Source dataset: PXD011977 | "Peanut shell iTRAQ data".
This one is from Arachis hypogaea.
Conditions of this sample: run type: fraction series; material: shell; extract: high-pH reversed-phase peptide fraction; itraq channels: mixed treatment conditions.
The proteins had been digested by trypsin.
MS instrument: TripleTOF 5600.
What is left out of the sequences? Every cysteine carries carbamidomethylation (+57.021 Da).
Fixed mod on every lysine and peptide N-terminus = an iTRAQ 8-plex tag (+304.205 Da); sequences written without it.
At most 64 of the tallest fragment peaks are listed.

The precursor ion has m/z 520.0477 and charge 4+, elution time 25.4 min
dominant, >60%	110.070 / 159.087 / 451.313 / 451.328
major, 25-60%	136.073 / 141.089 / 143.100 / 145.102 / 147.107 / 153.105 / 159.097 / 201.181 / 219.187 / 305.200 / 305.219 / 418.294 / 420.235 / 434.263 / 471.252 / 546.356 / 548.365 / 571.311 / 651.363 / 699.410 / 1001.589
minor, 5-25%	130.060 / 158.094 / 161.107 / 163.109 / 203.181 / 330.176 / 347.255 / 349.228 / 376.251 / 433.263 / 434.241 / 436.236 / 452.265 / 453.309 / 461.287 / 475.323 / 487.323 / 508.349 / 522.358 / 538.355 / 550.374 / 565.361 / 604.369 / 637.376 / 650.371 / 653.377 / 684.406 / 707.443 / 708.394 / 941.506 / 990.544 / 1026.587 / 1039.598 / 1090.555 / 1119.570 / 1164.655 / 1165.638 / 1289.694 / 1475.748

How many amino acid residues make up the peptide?
Peptide length = 13 residues.

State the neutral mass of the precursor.
2076.162 Da. Working: subtract the proton mass 1.00728 from the m/z, then multiply by 4.

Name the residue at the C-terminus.
K, that is, lysine.

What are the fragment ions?
  451.313 y1 +K
  508.349 y2 +G
  305.200 y3^2+ +T
  434.263 b1 +E
  571.311 b2 +H
  684.406 b3 +L
  941.506 b6 +AEG
  471.252 b6^2+
  110.070 imm H

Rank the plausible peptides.
EHLAEGIVWETGK
Certainty: 0.99

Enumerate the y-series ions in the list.
y1, y2 and y3.

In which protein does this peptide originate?
Uncharacterized protein (Ahy_A05g022564, A0A445D0V7), residues 394 to 406 (shared; other genes: 1).